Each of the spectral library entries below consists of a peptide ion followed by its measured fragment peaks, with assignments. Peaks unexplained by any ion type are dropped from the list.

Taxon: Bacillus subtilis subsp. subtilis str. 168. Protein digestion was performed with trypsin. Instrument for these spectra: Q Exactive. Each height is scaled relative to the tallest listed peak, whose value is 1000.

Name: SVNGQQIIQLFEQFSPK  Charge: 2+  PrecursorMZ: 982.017
101.071 [127] imm Q
120.081 [98] imm F
130.087 [51] y1-NH3
147.113 [176] y1
159.113 [675] a2
172.072 [155] internal-NG
187.108 [356] b2
242.151 [111] internal-QI
244.166 [458] y2
300.130 [376] internal-NGQ
301.151 [138] b3
314.147 [132] internal-GQQ
331.199 [518] y3
340.162 [62] b4-H2O
355.235 [117] internal-QII
428.188 [168] internal-NGQQ
478.268 [128] y4
486.225 [74] b5
596.281 [100] b6-H2O
597.268 [155] b6-NH3
606.321 [229] y5
614.288 [69] b6
709.371 [133] b7-H2O
717.365 [77] y6-H2O
727.376 [130] b7
735.370 [187] y6
882.431 [591] y7
995.518 [335] y8
1106.555 [275] y9-NH3
1123.578 [530] y9
1236.663 [1000] y10
1349.746 [571] y11
1460.795 [92] y12-NH3
1477.806 [294] y12
Confidence: 99%

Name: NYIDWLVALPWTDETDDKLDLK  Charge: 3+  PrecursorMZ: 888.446
129.102 [51] y1-H2O
130.087 [55] y1-NH3
136.076 [263] imm Y
147.113 [68] y1
159.092 [186] imm W
171.114 [37] internal-VA
213.160 [40] internal-LV
242.188 [27] y2-H2O
250.119 [1000] a2
256.146 [58] internal-PW-CO
260.198 [123] y2
274.117 [51] internal-DW-CO
278.114 [477] b2
284.140 [86] internal-PW
284.198 [162] internal-LVA
302.113 [130] internal-DW
375.225 [55] y3
391.200 [212] b3
415.199 [160] internal-IDW
506.227 [33] b4
514.267 [87] internal-DWLV
692.301 [46] b5
779.370 [33] y13-H2O 2+
947.502 [34] y8
1292.625 [76] y11
1575.755 [843] y13
Confidence: 99%

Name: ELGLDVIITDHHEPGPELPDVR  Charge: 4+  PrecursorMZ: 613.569
102.056 [64] a1
110.072 [45] imm H
143.118 [192] internal-LG-CO
155.082 [23] internal-PG
171.113 [117] internal-LG
175.119 [130] y1
187.108 [137] internal-DV-CO
199.108 [12] internal-EP-CO
213.088 [15] internal-PD
215.104 [78] internal-DV
215.139 [315] a2
225.124 [126] b2-H2O
227.103 [55] internal-EP
243.134 [50] b2
243.638 [81] y4 2+
267.108 [14] internal-HE
274.188 [1000] y2
275.126 [29] internal-HH
284.197 [13] internal-LGL
286.140 [278] internal-GLD
326.172 [12] internal-LPD
328.187 [53] internal-LDV
340.188 [11] internal-PEL
354.142 [13] internal-TDH
381.176 [44] internal-EPGP
385.210 [70] internal-GLDV
389.213 [52] y3
395.229 [27] b4-H2O
413.226 [32] y7 2+
432.732 [12] y8-H2O 2+
469.242 [37] y4-NH3
486.268 [324] y4
490.267 [17] y9 2+
491.201 [13] internal-TDHH
510.255 [71] b5-H2O
599.348 [74] y5
609.315 [23] parent-NH3 4+
728.389 [14] y6
825.458 [20] y7
912.955 [27] y16 2+
917.954 [14] b17-H2O 2+
979.524 [225] y9
1108.564 [38] y10
1598.760 [39] y14
1711.841 [70] y15
Confidence: 99%